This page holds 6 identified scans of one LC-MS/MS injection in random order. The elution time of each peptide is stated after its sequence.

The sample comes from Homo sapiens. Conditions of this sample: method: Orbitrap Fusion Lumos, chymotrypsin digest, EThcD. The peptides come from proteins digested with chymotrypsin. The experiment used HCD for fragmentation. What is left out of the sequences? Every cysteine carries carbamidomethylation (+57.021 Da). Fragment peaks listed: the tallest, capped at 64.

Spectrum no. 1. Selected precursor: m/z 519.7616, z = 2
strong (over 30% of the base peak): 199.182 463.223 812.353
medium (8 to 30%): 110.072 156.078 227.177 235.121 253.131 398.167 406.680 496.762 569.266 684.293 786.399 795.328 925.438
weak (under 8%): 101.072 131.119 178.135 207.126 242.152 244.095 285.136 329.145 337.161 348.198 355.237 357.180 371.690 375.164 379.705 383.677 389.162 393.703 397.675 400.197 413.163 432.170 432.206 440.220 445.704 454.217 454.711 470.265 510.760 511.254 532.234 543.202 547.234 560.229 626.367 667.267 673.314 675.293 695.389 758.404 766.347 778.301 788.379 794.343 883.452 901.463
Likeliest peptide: IIQDRCPH [0.99]
Fragment ions: 199.18 [a(2)], 463.22 [y(7)(2+)], 812.35 [y(6)], 406.68 [y(6)(2+)], 227.18 [b(2)], 253.13 [y(2)], 156.08 [y(1)], 684.29 [y(5)], 398.17 [y(6)-17(2+)], 569.27 [y(4)], 925.44 [y(7)], 786.40 [b(6)], 110.07 [imm H], 235.12 [y(2)-18], 795.33 [y(6)-17], 397.68 [y(6)-18(2+)], 101.07 [imm Q], 285.14 [y(4)(2+)], 560.23 [int. QDRC], 393.70 [b(6)(2+)], 244.10 [int. QD], 758.40 [a(6)], 626.37 [b(5)], 794.34 [y(6)-18], 511.25 [prec-17(2+)], 242.15 [int. IQ], 355.24 [b(3)], 510.76 [prec-18(2+)], 413.16 [y(3)], 400.20 [int. QDR], 357.18 [int. IQD], 470.27 [b(4)], 667.27 [y(5)-17], 454.71 [y(7)-17(2+)], 454.22 [y(7)-18(2+)], 883.45 [b(7)], 432.17 [int. DRC]
Eluted at 8.9 min

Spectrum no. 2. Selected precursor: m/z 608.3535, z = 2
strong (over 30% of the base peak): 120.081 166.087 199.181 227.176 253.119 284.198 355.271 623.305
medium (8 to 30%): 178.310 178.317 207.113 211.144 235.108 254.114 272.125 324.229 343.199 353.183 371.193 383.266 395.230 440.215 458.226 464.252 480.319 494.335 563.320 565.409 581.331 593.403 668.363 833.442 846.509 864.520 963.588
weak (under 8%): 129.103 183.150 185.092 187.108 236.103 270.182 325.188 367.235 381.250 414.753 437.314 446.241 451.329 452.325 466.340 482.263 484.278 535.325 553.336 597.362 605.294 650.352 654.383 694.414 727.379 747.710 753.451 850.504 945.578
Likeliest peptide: LIGVPLPSSVSF [0.99]
Fragment ions: 253.12 [y(2)], 166.09 [y(1)], 623.31 [y(6)], 284.20 [b(3)], 355.27 [a(4)], 120.08 [imm F], 199.18 [a(2)], 227.18 [b(2)], 833.44 [y(8)], 593.40 [b(6)], 383.27 [b(4)], 864.52 [b(9)], 371.19 [int. PSSV], 458.23 [int. PSSVS], 480.32 [b(5)], 846.51 [b(9)-18], 211.14 [int. PL], 581.33 [int. PLPSSV], 254.11 [int. PSS-18], 395.23 [int. PLPS], 565.41 [a(6)], 272.13 [int. PSS], 235.11 [y(2)-18], 963.59 [b(10)], 187.11 [int. SV], 183.15 [int. PL-28], 605.29 [y(6)-18], 270.18 [int. IGV], 367.24 [int. IGVP], 482.26 [int. PLPSS], 452.33 [a(5)], 945.58 [b(10)-18], 185.09 [int. PS]
Eluted at 144.9 min

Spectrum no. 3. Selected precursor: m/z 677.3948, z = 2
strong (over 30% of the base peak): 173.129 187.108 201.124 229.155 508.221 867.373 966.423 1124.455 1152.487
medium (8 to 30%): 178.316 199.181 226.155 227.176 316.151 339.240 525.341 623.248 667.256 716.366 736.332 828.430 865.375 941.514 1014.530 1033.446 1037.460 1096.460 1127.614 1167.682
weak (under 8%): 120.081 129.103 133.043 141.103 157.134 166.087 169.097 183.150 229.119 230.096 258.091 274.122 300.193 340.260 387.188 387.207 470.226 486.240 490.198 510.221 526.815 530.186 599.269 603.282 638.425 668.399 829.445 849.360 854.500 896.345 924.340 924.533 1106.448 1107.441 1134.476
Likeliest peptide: IILCSEIPKLPA [0.99]
Fragment ions: 187.11 [y(2)], 227.18 [b(2)], 199.18 [a(2)], 525.34 [y(5)], 716.37 [b(6)], 1167.68 [b(10)], 1127.61 [y(10)], 1014.53 [y(9)], 854.50 [y(8)], 829.45 [b(7)], 300.19 [y(3)], 340.26 [b(3)], 638.43 [y(6)], 133.04 [imm C(cam)], 169.10 [y(2)-18]
Eluted at 100.5 min

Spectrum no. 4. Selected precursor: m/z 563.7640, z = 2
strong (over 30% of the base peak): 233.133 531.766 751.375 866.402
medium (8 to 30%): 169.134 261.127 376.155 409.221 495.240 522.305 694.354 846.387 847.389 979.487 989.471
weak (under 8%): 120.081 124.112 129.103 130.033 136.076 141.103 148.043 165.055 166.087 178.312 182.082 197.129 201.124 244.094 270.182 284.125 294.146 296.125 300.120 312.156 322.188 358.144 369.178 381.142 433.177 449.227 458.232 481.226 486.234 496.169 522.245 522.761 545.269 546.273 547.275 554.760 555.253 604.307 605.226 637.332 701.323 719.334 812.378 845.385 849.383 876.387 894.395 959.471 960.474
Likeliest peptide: M(+15.99)LDGGDLSRF [0.99]
Fragment ions: 866.40 [y(8)], 233.13 [a(2)], 751.38 [y(7)], 531.77 [prec-64(2+)], 261.13 [b(2)], 522.31 [y(4)], 979.49 [y(9)], 376.16 [b(3)], 409.22 [y(3)], 694.35 [y(6)], 637.33 [y(5)], 555.25 [prec-17(2+)], 197.13 [b(2)-64], 312.16 [b(3)-64], 166.09 [y(1)], 120.08 [imm F], 554.76 [prec-18(2+)], 322.19 [y(2)], 358.14 [b(3)-18], 849.38 [y(8)-17], 369.18 [b(4)-64], 433.18 [b(4)], 605.23 [b(6)], 481.23 [b(9)(2+)], 201.12 [int. LS]
Eluted at 55.2 min

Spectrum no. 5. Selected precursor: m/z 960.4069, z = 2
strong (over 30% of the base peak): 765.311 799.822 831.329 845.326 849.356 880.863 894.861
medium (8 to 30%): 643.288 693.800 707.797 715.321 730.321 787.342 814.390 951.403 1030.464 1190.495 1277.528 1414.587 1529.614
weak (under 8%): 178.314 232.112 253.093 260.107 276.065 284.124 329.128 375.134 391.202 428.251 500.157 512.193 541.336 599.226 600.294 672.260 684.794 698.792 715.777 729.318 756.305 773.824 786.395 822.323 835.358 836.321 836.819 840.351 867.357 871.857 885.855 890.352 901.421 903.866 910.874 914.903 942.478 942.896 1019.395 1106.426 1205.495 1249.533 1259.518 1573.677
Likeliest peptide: VSCPRN(+0.98)VSECSHDCVL [0.99]
Fragment ions: 845.33 [b(14)(2+)], 765.31 [b(13)(2+)], 894.86 [b(15)(2+)], 951.40 [prec-18(2+)], 1277.53 [b(11)], 1030.46 [b(9)], 707.80 [b(12)(2+)], 1190.50 [b(10)], 643.29 [y(5)], 1414.59 [b(12)], 814.39 [b(7)], 715.32 [b(6)], 1529.61 [b(13)], 730.32 [y(6)], 787.34 [y(13)(2+)], 890.35 [y(7)], 867.36 [y(14)(2+)], 836.82 [b(14)-17(2+)], 901.42 [b(8)], 1106.43 [y(9)], 698.79 [b(12)-18(2+)], 910.87 [y(15)(2+)], 756.31 [b(13)-18(2+)], 1249.53 [a(11)], 836.32 [b(14)-18(2+)], 329.13 [b(3)-18], 1259.52 [b(11)-18], 885.86 [b(15)-18(2+)], 276.07 [int. DC], 1573.68 [y(13)], 260.11 [int. CV], 375.13 [int. DCV], 1205.50 [y(10)], 391.20 [y(3)], 500.16 [int. CSHD], 512.19 [int. HDCV], 253.09 [int. HD], 600.29 [b(5)], 786.40 [a(7)], 1019.40 [y(8)], 232.11 [int. CV-28]
Eluted at 33.9 min

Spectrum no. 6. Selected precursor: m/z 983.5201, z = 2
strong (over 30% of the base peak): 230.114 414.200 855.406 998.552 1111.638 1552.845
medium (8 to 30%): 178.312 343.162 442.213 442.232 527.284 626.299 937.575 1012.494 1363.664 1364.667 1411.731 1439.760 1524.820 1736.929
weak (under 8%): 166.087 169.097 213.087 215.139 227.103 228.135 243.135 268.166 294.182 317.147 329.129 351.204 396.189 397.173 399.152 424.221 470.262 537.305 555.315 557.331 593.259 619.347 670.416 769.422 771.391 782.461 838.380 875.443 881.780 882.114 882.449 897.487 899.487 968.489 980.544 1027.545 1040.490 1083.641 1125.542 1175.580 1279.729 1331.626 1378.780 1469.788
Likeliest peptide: SSPAVITDKVIPACLPSPN [0.99]
Fragment ions: 230.11 [y(2)], 1111.64 [b(11)], 855.41 [y(8)], 414.20 [y(4)], 998.55 [b(10)], 1552.85 [b(15)], 527.28 [y(5)], 442.21 [int. IPAC], 1736.93 [b(17)], 626.30 [int. PACLPS], 1524.82 [y(14)], 1411.73 [y(13)], 1439.76 [b(14)], 442.23 [b(5)], 343.16 [b(4)], 329.13 [int. PAC], 317.15 [y(3)], 980.54 [b(10)-18], 555.32 [b(6)], 968.49 [y(9)], 424.22 [b(5)-18], 899.49 [b(9)], 396.19 [y(4)-18], 268.17 [int. PAV], 215.14 [int. IT], 213.09 [y(2)-17], 1279.73 [b(13)], 537.31 [b(6)-18], 169.10 [int. PA], 771.39 [b(8)], 1083.64 [a(11)], 838.38 [y(8)-17], 397.17 [y(4)-17]
Eluted at 98.1 min